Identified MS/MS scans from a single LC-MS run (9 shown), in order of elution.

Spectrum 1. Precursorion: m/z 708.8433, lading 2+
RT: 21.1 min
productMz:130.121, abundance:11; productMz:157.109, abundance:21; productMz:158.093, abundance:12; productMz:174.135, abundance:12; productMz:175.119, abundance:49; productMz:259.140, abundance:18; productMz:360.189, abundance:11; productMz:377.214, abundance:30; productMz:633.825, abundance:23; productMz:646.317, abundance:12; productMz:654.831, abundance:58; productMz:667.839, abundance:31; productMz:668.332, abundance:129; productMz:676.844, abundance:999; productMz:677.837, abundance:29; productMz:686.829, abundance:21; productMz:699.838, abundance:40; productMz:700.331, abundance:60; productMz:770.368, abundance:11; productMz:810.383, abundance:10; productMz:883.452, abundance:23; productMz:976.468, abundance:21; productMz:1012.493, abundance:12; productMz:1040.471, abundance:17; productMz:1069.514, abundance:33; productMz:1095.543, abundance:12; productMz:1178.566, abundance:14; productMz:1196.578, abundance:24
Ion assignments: 157.109 y1-18 | 158.093 y1-17 | 175.119 y1 | 259.140 y2-17 | 360.189 y3-17 | 377.214 y3 | 676.844 precursor-64(2+) | 699.838 precursor-18(2+) | 700.331 precursor-17(2+) | 770.368 y6 | 810.383 b6 | 883.452 y7 | 976.468 b8-64 | 1012.493 y8 | 1040.471 b8 | 1178.566 b10-64 | 1196.578 y10-64
Best match: RTM[Oxidation]ELYTETTR
Est. probability: 99%
Runners-up: nothing close
Bonds covered: 6 of 10 | Observed mass: 1415.672 Da

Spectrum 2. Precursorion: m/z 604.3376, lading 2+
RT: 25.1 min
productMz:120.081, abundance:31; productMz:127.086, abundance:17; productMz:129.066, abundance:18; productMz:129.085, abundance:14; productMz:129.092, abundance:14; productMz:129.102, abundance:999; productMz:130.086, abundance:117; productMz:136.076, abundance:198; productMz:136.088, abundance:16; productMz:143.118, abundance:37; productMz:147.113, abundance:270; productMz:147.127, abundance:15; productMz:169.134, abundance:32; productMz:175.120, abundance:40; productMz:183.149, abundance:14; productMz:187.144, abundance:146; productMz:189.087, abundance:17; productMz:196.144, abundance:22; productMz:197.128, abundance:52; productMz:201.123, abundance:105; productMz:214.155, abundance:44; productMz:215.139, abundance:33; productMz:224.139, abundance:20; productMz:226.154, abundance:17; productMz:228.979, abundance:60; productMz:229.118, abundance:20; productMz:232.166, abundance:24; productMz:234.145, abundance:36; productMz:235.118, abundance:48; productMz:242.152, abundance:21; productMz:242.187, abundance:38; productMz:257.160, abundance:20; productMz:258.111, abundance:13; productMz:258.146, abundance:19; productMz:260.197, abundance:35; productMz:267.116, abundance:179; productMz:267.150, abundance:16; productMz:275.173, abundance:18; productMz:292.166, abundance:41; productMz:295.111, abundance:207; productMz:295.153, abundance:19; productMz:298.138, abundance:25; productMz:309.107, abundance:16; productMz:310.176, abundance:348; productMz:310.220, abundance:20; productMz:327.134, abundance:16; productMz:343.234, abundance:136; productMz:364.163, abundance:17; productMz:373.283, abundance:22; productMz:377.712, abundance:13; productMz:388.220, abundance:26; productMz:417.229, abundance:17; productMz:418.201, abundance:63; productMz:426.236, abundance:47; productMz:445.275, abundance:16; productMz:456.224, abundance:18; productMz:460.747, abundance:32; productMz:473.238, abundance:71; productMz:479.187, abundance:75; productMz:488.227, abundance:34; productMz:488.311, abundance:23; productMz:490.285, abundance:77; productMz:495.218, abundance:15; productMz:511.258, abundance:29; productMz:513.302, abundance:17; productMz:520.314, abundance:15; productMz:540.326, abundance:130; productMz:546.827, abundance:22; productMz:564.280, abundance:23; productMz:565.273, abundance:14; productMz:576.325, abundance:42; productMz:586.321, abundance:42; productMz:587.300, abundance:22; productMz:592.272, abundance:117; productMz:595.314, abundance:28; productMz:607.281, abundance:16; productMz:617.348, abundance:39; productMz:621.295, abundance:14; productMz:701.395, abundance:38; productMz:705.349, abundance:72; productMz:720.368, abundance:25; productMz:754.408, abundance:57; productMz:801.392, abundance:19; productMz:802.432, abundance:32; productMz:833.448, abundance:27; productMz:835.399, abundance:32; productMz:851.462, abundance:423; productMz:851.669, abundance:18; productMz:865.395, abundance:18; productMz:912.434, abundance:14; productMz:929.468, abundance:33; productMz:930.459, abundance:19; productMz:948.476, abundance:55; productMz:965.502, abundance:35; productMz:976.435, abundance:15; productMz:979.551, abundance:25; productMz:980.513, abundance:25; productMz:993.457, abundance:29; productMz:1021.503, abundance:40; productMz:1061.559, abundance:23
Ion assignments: 129.102 y1-18 | 130.086 y1-17 | 147.113 y1 | 201.123 a2 | 229.118 b2 | 242.187 y2-18 | 260.197 y2 | 364.163 internal-PHE | 373.283 y3 | 377.712 y6(2+) | 417.229 y7-18(2+) | 418.201 b7(2+) | 426.236 y7(2+) | 479.187 internal-PHED | 488.311 y4 | 490.285 y8(2+) | 495.218 internal-HEDI | 546.827 y9(2+) | 592.272 internal-PHEDI | 617.348 y5 | 720.368 b6 | 754.408 y6 | 833.448 y7-18 | 835.399 b7 | 851.462 y7 | 930.459 b8-18 | 948.476 b8 | 979.551 y8 | 1061.559 b9
Best match: DLKPHEDILK
Est. probability: 99%
Runners-up: nothing close
Bonds covered: 9 of 9 | Observed mass: 1206.661 Da

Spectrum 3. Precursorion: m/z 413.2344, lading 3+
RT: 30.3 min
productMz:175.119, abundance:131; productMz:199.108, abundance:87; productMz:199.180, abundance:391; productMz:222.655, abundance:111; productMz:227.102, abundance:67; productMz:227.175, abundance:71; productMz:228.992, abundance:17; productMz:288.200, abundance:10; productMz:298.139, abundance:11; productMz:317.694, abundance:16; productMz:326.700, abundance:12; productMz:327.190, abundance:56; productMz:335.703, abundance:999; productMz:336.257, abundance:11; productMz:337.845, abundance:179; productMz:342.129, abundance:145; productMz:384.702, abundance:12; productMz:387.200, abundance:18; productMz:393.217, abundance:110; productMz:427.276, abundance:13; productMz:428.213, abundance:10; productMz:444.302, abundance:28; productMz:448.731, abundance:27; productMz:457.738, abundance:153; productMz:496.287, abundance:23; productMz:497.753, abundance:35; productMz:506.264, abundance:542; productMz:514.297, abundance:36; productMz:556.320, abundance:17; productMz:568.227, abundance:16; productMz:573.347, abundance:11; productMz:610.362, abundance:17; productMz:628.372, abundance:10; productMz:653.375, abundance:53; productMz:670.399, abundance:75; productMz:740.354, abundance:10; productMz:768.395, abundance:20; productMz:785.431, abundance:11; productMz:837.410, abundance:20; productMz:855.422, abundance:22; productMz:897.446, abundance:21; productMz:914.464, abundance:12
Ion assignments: 175.119 y1 | 199.108 internal-PE-28 | 199.180 a2 | 222.655 y3(2+) | 227.102 internal-PE | 227.175 b2 | 326.700 y5-18(2+) | 327.190 y5-17(2+) | 335.703 y5(2+) | 337.845 y8(3+) | 342.129 internal-PED | 384.702 y6-17(2+) | 393.217 y6(2+) | 427.276 y3-17 | 444.302 y3 | 448.731 y7-18(2+) | 457.738 y7(2+) | 496.287 internal-PELR | 497.753 y8-17(2+) | 506.264 y8(2+) | 556.320 y4-17 | 568.227 internal-PEDPE | 573.347 y4 | 653.375 y5-17 | 670.399 y5 | 768.395 y6-17 | 785.431 y6 | 897.446 y7-17 | 914.464 y7
Best match: LIPEDPELRR
Est. probability: 99%
Runners-up: nothing close
Bonds covered: 7 of 9 | Observed mass: 1236.681 Da

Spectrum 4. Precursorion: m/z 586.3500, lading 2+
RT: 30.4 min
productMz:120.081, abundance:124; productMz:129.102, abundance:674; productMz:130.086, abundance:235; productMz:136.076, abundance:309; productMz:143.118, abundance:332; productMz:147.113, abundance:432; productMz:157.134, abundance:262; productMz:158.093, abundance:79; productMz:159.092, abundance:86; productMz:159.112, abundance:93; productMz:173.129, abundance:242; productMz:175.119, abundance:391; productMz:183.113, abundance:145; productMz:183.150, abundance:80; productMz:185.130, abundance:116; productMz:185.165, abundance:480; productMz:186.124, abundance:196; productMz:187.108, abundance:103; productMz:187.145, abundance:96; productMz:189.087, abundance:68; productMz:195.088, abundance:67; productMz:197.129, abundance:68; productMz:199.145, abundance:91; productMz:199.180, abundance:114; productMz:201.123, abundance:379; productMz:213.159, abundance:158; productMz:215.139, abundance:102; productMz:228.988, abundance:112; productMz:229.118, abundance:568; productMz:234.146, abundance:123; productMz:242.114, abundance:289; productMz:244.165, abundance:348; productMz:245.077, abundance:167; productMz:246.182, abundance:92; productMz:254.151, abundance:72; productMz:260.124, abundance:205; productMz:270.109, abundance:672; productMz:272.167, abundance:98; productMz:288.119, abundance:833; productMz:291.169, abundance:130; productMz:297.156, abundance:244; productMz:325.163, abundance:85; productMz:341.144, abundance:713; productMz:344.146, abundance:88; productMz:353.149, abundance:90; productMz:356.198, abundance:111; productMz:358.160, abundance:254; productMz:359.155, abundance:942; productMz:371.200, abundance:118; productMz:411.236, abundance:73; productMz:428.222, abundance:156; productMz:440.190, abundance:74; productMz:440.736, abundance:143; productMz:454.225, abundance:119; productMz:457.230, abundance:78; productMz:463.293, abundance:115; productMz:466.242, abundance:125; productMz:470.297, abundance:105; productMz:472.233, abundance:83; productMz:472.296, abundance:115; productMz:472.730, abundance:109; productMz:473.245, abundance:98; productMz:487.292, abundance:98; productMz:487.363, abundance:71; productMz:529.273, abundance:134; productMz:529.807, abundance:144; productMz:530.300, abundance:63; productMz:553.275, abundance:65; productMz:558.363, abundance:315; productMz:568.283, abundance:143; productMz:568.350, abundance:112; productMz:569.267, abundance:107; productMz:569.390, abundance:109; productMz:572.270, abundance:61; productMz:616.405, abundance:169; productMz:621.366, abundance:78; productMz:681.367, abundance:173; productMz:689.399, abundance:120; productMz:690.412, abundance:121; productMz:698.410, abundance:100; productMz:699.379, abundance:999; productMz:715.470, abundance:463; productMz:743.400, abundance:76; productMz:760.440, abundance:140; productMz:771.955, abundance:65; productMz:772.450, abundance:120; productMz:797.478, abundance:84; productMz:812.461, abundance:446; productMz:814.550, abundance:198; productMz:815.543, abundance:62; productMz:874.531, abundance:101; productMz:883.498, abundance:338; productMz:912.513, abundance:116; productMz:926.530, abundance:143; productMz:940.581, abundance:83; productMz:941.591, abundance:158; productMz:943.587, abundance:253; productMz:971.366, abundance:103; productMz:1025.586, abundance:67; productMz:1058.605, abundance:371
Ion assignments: 129.102 y1-18 | 130.086 y1-17 | 147.113 y1 | 201.123 a2 | 229.118 b2 | 246.182 y2 | 344.146 internal-DEV | 358.160 b3 | 457.230 b4 | 463.293 y8-18(2+) | 470.297 internal-VEKL | 472.296 y8(2+) | 487.363 y4 | 529.807 y9(2+) | 616.405 y5 | 715.470 y6 | 814.550 y7 | 926.530 b8 | 943.587 y8 | 1025.586 b9 | 1058.605 y9
Best match: IDEVVEKLVK
Est. probability: 99%
Runners-up: nothing close
Bonds covered: 8 of 9 | Observed mass: 1170.685 Da

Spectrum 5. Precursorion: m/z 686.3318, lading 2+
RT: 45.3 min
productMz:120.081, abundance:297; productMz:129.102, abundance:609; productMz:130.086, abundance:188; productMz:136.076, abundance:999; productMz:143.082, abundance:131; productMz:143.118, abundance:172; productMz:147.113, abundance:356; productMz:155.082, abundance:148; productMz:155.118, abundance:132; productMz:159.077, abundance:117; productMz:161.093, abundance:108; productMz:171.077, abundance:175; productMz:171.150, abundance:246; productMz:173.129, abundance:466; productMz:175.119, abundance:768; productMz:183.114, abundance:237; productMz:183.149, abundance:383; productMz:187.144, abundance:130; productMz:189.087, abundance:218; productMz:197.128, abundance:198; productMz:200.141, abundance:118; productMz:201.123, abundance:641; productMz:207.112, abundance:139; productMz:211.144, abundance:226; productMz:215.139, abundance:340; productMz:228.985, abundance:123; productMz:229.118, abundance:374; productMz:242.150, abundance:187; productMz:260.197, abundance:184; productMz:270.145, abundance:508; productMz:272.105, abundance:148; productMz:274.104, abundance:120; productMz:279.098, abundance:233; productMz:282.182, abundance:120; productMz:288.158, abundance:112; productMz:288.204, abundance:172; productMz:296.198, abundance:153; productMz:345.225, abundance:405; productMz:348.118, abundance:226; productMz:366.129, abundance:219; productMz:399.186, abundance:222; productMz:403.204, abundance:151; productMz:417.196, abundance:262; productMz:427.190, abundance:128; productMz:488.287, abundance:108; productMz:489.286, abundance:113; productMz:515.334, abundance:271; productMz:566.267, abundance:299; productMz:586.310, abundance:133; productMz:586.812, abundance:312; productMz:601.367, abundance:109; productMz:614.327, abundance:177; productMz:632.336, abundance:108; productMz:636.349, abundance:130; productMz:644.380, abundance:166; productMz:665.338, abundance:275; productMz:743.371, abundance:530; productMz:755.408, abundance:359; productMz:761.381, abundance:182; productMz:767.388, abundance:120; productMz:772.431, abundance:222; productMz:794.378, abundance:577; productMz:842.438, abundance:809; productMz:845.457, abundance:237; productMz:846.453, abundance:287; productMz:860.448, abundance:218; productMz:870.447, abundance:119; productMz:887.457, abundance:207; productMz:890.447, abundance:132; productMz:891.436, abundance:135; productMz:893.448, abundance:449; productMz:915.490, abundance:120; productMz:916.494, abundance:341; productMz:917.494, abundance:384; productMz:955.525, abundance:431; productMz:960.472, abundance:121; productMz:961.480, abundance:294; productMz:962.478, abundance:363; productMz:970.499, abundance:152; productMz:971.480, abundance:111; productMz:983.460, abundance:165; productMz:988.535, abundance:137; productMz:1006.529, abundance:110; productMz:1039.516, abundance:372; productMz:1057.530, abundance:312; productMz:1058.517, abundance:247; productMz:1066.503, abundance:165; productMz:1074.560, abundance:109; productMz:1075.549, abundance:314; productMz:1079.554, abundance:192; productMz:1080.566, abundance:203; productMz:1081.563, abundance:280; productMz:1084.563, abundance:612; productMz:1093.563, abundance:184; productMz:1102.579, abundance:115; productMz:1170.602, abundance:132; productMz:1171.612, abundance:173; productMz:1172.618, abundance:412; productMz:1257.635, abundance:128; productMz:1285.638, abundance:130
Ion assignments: 136.076 imm(Y) | 175.119 y1 | 279.098 b2 | 348.118 b3-18 | 366.129 b3 | 403.204 y4 | 566.267 y5 | 665.338 y6 | 794.378 y7 | 893.448 y8 | 1006.529 y9 | 1075.549 y10-18 | 1093.563 y10
Best match: YDSLVEVYGGNR
Est. probability: 99%
Runners-up: nothing close
Bonds covered: 8 of 11 | Observed mass: 1370.649 Da

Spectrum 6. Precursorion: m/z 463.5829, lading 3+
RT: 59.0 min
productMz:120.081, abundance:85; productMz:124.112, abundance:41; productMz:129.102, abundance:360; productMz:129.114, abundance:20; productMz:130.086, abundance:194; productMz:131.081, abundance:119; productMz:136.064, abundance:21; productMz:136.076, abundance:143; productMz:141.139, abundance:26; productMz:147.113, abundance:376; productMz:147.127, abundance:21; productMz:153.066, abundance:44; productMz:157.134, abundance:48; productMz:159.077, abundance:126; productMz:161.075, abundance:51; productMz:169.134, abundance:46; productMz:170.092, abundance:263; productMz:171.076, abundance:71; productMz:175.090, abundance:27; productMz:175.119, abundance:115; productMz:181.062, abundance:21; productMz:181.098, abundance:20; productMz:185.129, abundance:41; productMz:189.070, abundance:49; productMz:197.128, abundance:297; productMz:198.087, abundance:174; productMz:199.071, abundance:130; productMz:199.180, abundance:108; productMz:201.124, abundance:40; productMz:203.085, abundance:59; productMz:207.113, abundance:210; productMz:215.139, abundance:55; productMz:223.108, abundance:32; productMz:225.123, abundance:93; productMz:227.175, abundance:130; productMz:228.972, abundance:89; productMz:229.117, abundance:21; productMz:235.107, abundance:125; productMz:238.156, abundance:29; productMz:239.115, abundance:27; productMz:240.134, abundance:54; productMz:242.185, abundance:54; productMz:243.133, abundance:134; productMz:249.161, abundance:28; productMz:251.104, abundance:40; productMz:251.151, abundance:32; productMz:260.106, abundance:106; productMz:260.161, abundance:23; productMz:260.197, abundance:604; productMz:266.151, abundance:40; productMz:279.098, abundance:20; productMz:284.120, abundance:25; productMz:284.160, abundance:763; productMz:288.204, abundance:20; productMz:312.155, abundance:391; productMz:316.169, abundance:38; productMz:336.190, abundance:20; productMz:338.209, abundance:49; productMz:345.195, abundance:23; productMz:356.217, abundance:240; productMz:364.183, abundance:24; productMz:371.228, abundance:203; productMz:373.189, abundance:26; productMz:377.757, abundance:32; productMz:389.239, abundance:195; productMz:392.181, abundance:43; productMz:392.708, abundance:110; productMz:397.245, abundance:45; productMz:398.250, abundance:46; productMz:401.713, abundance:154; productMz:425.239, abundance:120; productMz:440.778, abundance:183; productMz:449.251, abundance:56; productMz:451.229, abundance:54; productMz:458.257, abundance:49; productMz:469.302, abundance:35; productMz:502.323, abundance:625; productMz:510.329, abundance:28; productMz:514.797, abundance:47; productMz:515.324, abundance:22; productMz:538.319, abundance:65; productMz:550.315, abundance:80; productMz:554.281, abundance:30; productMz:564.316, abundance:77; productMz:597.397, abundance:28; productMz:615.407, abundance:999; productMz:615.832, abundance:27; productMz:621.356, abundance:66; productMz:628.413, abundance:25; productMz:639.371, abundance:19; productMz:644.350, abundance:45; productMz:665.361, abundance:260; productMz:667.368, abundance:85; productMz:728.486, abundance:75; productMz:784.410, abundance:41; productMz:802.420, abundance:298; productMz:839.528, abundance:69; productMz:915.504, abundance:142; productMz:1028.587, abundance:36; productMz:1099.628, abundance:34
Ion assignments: 120.081 imm(F) | 129.114 imm(R) | 131.081 a2 | 159.077 b2 | 175.119 y1 | 392.708 y6-18(2+) | 401.713 y6(2+) | 449.251 y7-18(2+) | 451.229 y3 | 458.257 y7(2+) | 514.797 y8(2+) | 550.315 y9(2+) | 564.316 y4 | 615.832 y10(2+) | 644.350 y11(2+) | 665.361 y5 | 784.410 y6-18 | 802.420 y6 | 915.504 y7 | 1028.587 y8 | 1099.628 y9
Best match: TGMALLHTLFER
Est. probability: 99%
Runners-up: nothing close
Bonds covered: 10 of 11 | Observed mass: 1387.727 Da

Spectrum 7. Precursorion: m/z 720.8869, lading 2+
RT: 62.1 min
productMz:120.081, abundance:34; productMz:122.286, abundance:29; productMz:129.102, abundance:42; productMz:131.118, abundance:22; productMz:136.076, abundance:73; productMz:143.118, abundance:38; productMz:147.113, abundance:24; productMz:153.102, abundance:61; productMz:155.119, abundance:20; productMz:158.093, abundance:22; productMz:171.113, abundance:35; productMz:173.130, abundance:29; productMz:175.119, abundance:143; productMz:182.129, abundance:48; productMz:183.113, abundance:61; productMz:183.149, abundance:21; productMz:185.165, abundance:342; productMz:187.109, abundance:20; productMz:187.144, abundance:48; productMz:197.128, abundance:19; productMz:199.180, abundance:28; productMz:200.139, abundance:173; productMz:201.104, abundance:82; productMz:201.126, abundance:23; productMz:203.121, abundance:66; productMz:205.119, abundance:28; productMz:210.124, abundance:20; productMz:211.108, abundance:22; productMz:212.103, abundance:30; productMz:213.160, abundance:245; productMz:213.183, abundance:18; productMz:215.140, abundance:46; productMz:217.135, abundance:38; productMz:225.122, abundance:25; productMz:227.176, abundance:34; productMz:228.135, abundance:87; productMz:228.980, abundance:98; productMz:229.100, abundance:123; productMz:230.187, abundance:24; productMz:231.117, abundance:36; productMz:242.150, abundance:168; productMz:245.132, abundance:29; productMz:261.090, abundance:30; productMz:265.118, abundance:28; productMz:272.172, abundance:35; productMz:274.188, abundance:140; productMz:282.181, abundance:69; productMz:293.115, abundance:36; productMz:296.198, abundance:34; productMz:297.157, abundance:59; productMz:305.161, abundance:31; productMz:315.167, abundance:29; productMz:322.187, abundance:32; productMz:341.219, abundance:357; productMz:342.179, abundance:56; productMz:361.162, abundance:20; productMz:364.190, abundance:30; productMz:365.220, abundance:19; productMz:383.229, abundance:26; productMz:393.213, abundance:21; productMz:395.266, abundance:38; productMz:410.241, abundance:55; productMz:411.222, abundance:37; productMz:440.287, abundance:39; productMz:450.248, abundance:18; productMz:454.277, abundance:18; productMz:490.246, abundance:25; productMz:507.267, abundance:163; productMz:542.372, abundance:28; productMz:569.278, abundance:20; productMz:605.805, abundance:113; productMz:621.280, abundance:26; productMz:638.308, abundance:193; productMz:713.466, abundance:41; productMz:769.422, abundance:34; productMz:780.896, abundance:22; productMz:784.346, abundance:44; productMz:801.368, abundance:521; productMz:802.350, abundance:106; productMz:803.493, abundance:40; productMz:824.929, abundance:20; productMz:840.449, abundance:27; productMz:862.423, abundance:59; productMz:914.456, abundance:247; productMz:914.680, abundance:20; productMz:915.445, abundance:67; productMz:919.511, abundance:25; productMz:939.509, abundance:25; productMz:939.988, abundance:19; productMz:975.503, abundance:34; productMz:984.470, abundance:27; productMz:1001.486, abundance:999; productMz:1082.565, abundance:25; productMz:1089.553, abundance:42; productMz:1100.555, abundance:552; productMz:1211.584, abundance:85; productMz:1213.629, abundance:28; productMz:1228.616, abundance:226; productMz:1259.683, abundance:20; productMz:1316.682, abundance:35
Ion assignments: 120.081 imm(F) | 136.076 imm(Y) | 158.093 y1-17 | 175.119 y1 | 185.165 a2 | 187.109 internal-VS | 200.139 internal-QV-28 | 213.160 b2 | 228.135 internal-QV | 242.150 internal-LQ | 297.157 internal-QVS-18 | 305.161 y2-17 | 315.167 internal-QVS | 322.187 y2 | 341.219 b3 | 364.190 internal-SIY | 440.287 b4 | 450.248 y3 | 490.246 y4-17 | 507.267 y4 | 605.805 y10-18(2+) | 621.280 y5-17 | 638.308 y5 | 784.346 y6-17 | 801.368 y6 | 914.456 y7 | 984.470 y8-17 | 1001.486 y8 | 1100.555 y9 | 1211.584 y10-17 | 1228.616 y10
Best match: VLQVSIYMGQFR
Est. probability: 99%
Runners-up: nothing close
Bonds covered: 10 of 11 | Observed mass: 1439.759 Da

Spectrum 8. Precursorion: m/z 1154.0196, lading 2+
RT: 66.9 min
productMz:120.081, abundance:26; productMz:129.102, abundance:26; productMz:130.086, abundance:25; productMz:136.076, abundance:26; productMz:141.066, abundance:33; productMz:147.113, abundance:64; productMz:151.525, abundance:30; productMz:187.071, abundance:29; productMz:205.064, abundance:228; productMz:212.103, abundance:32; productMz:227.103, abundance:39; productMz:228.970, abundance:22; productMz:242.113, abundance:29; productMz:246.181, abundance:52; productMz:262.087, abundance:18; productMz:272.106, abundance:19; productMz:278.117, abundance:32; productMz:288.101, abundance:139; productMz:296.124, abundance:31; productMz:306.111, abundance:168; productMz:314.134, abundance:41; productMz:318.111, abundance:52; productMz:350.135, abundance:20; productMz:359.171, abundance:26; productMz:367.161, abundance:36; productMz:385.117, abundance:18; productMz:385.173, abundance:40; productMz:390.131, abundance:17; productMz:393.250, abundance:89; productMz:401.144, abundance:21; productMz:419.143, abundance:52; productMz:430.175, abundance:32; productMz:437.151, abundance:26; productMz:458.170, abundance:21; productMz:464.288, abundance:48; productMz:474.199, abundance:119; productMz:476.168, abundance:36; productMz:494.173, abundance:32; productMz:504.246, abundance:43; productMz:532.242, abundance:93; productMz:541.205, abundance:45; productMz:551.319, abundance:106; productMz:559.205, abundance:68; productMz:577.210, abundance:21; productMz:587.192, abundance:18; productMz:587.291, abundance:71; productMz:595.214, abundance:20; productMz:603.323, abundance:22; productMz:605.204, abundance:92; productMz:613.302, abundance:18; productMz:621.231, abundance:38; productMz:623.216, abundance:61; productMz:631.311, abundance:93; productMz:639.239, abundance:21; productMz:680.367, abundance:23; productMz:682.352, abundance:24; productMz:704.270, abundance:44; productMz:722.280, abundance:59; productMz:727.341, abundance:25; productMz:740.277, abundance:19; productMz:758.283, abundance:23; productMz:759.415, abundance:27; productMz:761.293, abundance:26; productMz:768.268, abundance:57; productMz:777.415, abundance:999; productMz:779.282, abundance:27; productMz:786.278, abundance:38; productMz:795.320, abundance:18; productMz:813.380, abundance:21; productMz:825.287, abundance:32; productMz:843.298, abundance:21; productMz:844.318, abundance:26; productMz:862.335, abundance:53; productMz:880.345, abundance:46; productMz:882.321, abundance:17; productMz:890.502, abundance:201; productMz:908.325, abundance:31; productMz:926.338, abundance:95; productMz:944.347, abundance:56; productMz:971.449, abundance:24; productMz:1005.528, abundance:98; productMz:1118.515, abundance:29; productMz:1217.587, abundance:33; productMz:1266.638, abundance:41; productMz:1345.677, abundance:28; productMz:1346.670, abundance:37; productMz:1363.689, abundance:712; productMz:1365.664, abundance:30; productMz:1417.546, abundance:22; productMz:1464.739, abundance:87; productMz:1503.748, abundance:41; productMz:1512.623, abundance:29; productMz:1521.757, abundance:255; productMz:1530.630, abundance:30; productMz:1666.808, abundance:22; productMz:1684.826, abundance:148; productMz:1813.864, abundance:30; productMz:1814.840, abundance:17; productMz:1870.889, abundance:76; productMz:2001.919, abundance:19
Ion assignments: 120.081 imm(F) | 129.102 y1-18 | 130.086 y1-17 | 136.076 imm(Y) | 141.066 b2-64 | 147.113 y1 | 187.071 internal-GE | 205.064 b2 | 212.103 internal-PN | 227.103 internal-PE | 242.113 b3-64 | 246.181 y2 | 278.117 a3 | 288.101 b3-18 | 296.124 internal-PES-18 | 306.111 b3 | 314.134 internal-PES | 318.111 internal-MGE | 350.135 internal-GEY | 359.171 internal-PNF | 385.173 internal-PESA | 393.250 y3 | 419.143 b4-18 | 430.175 b5-64 | 437.151 b4 | 464.288 y4 | 474.199 internal-PNFD | 476.168 b5-18 | 494.173 b5 | 532.242 internal-PESAF | 551.319 y5 | 605.204 b6-18 | 623.216 b6 | 631.311 internal-PESAFV | 680.367 y6 | 682.352 y12(2+) | 722.280 b7-64 | 758.283 a7 | 768.268 b7-18 | 777.415 y7 | 786.278 b7 | 825.287 b8-18 | 843.298 b8 | 880.345 b9-64 | 890.502 y8 | 926.338 b9-18 | 944.347 b9 | 1005.528 y9 | 1266.638 y11 | 1345.677 y12-18 | 1346.670 y12-17 | 1363.689 y12 | 1417.546 b13 | 1464.739 y13 | 1503.748 y14-18 | 1512.623 b14-18 | 1521.757 y14 | 1530.630 b14 | 1666.808 y15-18 | 1684.826 y15 | 1813.864 y16 | 1870.889 y17 | 2001.919 y18
Best match: M[Oxidation]GTMGEYGTPNFDIPESAFVK
Est. probability: 99%
Runners-up: nothing close
Bonds covered: 18 of 20 | Observed mass: 2306.025 Da

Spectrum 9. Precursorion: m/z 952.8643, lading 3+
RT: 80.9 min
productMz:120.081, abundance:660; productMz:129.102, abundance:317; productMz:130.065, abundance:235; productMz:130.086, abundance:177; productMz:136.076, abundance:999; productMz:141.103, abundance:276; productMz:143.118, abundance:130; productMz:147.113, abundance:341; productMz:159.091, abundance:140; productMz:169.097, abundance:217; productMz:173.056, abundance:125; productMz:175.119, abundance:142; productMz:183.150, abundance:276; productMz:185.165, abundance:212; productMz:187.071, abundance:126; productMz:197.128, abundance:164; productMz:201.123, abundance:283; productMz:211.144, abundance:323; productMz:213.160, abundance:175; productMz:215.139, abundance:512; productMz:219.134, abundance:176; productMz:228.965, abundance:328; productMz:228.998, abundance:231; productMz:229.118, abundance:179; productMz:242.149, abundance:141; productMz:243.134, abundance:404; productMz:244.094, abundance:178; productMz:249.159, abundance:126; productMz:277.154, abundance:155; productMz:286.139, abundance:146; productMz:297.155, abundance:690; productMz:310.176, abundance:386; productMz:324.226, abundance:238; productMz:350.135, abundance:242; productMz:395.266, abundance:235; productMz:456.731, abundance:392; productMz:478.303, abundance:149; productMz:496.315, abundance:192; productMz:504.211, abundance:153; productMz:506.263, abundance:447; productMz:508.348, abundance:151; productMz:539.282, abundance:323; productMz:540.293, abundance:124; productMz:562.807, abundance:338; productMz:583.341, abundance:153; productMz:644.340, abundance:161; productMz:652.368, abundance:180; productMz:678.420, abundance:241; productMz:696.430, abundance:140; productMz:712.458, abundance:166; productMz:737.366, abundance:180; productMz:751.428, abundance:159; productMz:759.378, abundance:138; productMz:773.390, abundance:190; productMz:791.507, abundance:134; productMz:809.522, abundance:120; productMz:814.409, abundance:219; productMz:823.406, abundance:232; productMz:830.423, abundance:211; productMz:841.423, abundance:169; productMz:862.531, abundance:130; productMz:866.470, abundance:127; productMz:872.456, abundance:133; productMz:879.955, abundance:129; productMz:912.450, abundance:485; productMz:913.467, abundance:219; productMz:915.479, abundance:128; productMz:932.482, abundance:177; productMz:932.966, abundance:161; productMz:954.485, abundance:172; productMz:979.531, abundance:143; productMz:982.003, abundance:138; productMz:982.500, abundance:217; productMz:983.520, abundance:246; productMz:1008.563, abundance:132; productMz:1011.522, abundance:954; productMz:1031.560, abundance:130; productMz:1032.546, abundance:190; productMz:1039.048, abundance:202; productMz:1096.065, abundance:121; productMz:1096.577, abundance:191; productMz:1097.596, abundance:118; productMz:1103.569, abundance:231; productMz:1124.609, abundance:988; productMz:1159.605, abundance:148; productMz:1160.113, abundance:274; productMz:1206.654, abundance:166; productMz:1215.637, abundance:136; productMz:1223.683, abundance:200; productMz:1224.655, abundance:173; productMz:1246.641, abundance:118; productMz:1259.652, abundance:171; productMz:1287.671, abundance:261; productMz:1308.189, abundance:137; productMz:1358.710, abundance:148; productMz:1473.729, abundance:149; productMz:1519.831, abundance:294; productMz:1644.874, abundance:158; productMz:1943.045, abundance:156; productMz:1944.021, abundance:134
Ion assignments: 136.076 imm(Y) | 201.123 y2-18 | 219.134 y2 | 324.226 internal-LPI | 350.135 internal-YAD | 395.266 internal-LALP | 456.731 b8(2+) | 496.315 internal-PILAT | 506.263 b9(2+) | 562.807 b10(2+) | 583.341 internal-PILATS | 644.340 b11(2+) | 737.366 b13(2+) | 814.409 b15-18(2+) | 823.406 b15(2+) | 841.423 b7 | 879.955 b16(2+) | 912.450 b8 | 915.479 b17(2+) | 1011.522 b9 | 1124.609 b10 | 1287.671 b11 | 1358.710 b12 | 1473.729 b13 | 1943.045 b18
Best match: IRENAEQAVIYADATLALPILATSLIS
Est. probability: 90%
Runners-up: nothing close
Bonds covered: 12 of 26 | Observed mass: 2855.571 Da

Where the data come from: Recorded for this sample: organism: Metallosphaera javensis; material: whole cells; treatment: none (host monoculture). Proteolysis was carried out with trypsin. Tandem mass spectra were obtained on Orbitrap Exploris 480 by means of HCD fragmentation.